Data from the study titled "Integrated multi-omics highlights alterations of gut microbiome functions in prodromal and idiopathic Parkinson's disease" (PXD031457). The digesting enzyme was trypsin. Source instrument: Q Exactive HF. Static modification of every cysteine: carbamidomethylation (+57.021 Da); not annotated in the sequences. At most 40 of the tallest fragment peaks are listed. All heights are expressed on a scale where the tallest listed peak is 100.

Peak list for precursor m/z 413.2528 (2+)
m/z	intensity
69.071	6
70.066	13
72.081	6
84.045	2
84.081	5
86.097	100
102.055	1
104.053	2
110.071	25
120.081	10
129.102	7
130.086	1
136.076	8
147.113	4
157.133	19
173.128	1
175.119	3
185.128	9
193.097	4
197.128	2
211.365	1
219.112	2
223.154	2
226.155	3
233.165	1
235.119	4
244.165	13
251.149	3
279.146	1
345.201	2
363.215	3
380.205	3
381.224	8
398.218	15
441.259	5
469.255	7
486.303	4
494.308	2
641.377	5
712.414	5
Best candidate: IAFLHPK (99%)
Molecular formula: C41H64N10O8
Calculated monoisotopic mass: 824.4909 Da
Precursor mass error: +0.2 ppm
Matched intensity: 83%
Precursor neutral mass: 824.491 Da
Interpreted peaks:
69.071	6	n/a
70.066	13	Imm-P
72.081	6	n/a
84.045	2	n/a
84.081	5	Imm-K-NH3
86.097	100	Imm-L/I
102.055	1	n/a
104.053	2	n/a
110.071	25	Imm-H
120.081	10	Imm-F
129.102	7	y1-H2O
130.086	1	y1-NH3
136.076	8	n/a
147.113	4	y1
157.133	19	a2
173.128	1	n/a
175.119	3	n/a
185.128	9	b2
193.097	4	n/a
197.128	2	n/a
211.365	1	n/a
219.112	2	int AF
223.154	2	int LH-CO
226.155	3	y2-H2O
233.165	1	n/a
235.119	4	int HP
244.165	13	y2
251.149	3	int LH
279.146	1	n/a
345.201	2	n/a
363.215	3	y3-H2O
380.205	3	n/a
381.224	8	y3
398.218	15	int FLH
441.259	5	n/a
469.255	7	int AFLH
486.303	4	n/a
494.308	2	y4
641.377	5	y5
712.414	5	y6